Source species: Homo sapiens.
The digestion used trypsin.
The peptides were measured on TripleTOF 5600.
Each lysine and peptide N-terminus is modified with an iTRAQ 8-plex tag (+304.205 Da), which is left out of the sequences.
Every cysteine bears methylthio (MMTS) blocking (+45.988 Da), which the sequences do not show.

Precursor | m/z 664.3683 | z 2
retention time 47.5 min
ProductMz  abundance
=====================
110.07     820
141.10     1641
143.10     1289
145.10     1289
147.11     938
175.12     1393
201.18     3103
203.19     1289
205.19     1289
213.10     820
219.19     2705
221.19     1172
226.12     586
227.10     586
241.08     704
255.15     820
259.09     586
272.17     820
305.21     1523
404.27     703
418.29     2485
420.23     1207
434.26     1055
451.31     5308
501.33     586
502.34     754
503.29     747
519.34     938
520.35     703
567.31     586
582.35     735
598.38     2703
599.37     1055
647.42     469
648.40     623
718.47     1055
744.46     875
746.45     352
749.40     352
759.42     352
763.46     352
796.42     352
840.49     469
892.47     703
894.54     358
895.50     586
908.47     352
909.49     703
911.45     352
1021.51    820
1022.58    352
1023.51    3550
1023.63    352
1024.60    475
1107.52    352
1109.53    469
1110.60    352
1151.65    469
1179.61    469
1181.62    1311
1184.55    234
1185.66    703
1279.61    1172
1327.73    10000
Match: DFTQLFPR
Estimated confidence: very likely, 90%
Calculated monoisotopic mass: 1326.7239 Da; Mass error: -1.4 ppm; Cleavages seen: 6 of 7; Source protein: Mitogen-activated protein kinase 13 (MAPK13, O15264); Residues whose order the peaks leave open: T3-Q4
Assigned peaks:
- 175.12: y1
- 255.15: y2-NH3
- 272.17: y2
- 305.21: whole tag
- 420.23: b1
- 567.31: b2
- 796.42: b4
- 892.47: b5-NH3
- 909.49: b5
- 1327.73: p